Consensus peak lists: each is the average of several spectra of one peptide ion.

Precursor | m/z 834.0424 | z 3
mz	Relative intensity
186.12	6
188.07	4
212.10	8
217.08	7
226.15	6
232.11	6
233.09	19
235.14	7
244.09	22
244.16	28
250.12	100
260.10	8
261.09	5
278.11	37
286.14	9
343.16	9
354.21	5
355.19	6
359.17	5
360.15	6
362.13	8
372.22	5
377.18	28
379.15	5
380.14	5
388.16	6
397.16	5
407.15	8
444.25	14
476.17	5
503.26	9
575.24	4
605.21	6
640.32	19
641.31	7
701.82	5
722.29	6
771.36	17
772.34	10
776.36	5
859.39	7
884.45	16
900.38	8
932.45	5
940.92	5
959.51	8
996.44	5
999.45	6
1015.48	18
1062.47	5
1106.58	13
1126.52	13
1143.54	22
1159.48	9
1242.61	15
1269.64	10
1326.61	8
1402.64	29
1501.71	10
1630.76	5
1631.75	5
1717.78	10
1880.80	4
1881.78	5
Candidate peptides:
1) NYVDQYSEVC(cam)VQMLMHMQPK: secure, 99%
Theoretical neutral mass: 2499.1055 Da
Explained intensity: 73%
Cleavages seen: 16 of 19
Order taken from the database: N1-Y2, D4-Q5, P19-K20
Labelled peaks:
217.08 → internal SE
226.15 → y2-H2O
244.09 → internal DQ
244.16 → y2
250.12 → a2
260.10 → b2-H2O
261.09 → b2-NH3
278.11 → b2
343.16 → internal VDQ
354.21 → y3-H2O
355.19 → y3-NH3
359.17 → b3-H2O
360.15 → b3-NH3
362.13 → internal YSE-H2O
372.22 → y3
377.18 → b3
380.14 → internal YSE
388.16 → internal C(cam)VQ
397.16 → internal HMQ
407.15 → internal DQY
476.17 → internal SEVC(cam)
503.26 → y4
640.32 → y5
701.82 → y11 2+
771.36 → y6
859.39 → y14 2+
884.45 → y7
940.92 → y15 2+
996.44 → y16-NH3 2+
1015.48 → y8
1062.47 → y17 2+
1126.52 → y9-NH3
1143.54 → y9
1242.61 → y10
1402.64 → y11
1501.71 → y12
1630.76 → y13
1631.75 → y13 iso1
1717.78 → y14

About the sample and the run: Taxonomy: Mus musculus. Peptides were fragmented with HCD.